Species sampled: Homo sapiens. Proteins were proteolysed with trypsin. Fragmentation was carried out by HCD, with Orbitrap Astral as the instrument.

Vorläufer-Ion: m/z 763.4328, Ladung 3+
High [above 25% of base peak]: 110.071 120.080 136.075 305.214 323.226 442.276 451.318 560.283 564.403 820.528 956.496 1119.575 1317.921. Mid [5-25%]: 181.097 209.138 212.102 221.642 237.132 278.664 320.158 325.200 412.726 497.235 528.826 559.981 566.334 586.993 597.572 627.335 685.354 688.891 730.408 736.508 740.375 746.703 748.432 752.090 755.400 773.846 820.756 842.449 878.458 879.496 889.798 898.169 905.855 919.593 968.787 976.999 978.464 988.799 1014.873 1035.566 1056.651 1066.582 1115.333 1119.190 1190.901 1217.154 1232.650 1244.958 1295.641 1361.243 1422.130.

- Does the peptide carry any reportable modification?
  Yes, the peptide bears a TMTpro tag on the N-terminus and a TMTpro tag on K15.

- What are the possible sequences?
  [TMTpro]-SLSSYNYIHVGAQLK[TMTpro]
Confidence: 99%
Lower-ranked matches: -

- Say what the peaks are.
  110.071 is imm. H; 136.075 is imm. Y; 305.214 is cleaved tag; 451.318 is y1+; 528.826 is y7++; 564.403 is y2+; 685.354 is b9++; 820.528 is y5+; 842.449 is b5+; 919.593 is y6+; 956.496 is b6+; 1056.651 is y7+; 1119.575 is b7+; 1232.650 is b8+

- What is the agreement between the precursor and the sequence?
  Since the calculated m/z is 763.4347, the error works out to -2.4 ppm.